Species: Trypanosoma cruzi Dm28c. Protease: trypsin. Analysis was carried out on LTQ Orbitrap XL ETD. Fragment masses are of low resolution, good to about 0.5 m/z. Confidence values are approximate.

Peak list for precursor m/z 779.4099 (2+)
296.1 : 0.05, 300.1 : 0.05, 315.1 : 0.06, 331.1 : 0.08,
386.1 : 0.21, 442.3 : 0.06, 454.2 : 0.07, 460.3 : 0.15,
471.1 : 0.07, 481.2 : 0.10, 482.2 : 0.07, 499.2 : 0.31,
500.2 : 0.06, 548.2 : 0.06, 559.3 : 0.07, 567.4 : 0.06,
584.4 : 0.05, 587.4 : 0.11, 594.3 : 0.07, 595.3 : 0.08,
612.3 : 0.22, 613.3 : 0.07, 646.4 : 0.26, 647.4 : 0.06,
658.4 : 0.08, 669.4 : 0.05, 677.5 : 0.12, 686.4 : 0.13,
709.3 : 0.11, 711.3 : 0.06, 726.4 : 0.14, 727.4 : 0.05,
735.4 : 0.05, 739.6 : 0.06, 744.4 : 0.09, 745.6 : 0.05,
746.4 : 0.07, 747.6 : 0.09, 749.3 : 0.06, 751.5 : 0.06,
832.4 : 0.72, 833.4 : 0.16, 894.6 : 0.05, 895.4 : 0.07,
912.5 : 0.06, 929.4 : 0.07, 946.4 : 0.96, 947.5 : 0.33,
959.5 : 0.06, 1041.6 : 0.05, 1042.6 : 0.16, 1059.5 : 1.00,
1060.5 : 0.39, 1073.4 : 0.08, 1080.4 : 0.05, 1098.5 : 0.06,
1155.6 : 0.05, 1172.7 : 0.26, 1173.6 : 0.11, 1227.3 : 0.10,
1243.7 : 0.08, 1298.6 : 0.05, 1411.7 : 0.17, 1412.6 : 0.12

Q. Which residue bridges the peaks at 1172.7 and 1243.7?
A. A residue mass of 71.0, that of alanine (A), matches the observed gap of 71.0.

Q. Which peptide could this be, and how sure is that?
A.
- ADQAILNGESVEAIK, probability 0.99

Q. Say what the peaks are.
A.
ion	m/z
b3	315.1
y3	331.1
b4	386.1
y4-H2O	442.3
y4	460.3
b5-H2O	481.2
b5	499.2
b5 iso1	500.2
y5	559.3
a6	584.4
b6-H2O	594.3
b6-NH3	595.3
b6	612.3
b6 iso1	613.3
y6	646.4
y6 iso1	647.4
y13-H2O^2	677.5
y13^2	686.4
b7-NH3	709.3
b7	726.4
b7 iso1	727.4
y8	832.4
y8 iso1	833.4
b9-NH3	895.4
b9	912.5
y9-NH3	929.4
y9	946.4
y9 iso1	947.5
y10-H2O	1041.6
y10-NH3	1042.6
y10	1059.5
y10 iso1	1060.5
b11-H2O	1080.4
b11	1098.5
y11-NH3	1155.6
y11	1172.7
y11 iso1	1173.6
y12	1243.7
b13	1298.6
b14	1411.7
b14 iso1	1412.6

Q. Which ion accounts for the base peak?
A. m/z 1059.5 is labelled y10, which refers to the last 10 residues (LNGESVEAIK), charge 1+.